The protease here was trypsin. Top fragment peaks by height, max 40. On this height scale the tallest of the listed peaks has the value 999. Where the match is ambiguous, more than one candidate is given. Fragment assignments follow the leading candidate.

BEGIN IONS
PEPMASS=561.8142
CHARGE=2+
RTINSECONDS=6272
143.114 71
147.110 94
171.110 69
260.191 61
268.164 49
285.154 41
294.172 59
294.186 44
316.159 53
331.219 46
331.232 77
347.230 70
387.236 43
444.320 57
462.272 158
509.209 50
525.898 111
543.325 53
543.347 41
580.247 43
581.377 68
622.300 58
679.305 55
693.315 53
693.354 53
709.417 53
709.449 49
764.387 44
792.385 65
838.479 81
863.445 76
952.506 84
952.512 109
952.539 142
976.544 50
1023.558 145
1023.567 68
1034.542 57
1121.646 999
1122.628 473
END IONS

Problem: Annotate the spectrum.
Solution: 147.110 [y1], 260.191 [y2], 331.232 [y3], 444.320 [y4], 581.377 [y5], 709.449 [y6], 838.479 [y7], 952.512 [y8], 1023.558 [y9], 171.110 [b2], 285.154 [b3], 679.305 [b6], 792.385 [b7], 863.445 [b8], 143.114 [a2], 1122.628 [precursor], 509.209 [int. NEQH]

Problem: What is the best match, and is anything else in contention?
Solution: {"VANEQHIALK": "99%"}

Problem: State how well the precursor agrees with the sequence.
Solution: theoretical_mz=561.8169; error=-4.9 ppm.

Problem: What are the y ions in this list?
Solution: y1, y2, y3, y4, y5, y6, y7, y8 and y9.

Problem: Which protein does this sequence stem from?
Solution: Aminodeoxyfutalosine nucleosidase (BB432_01310, A0AAX0RL35, Helicobacter pylori), residues 135 to 144; number of other genes with the same peptide: 11.

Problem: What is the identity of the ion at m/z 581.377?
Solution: The m/z 581.377 peak is y5, meaning the last 5 residues (HIALK), charge 1+.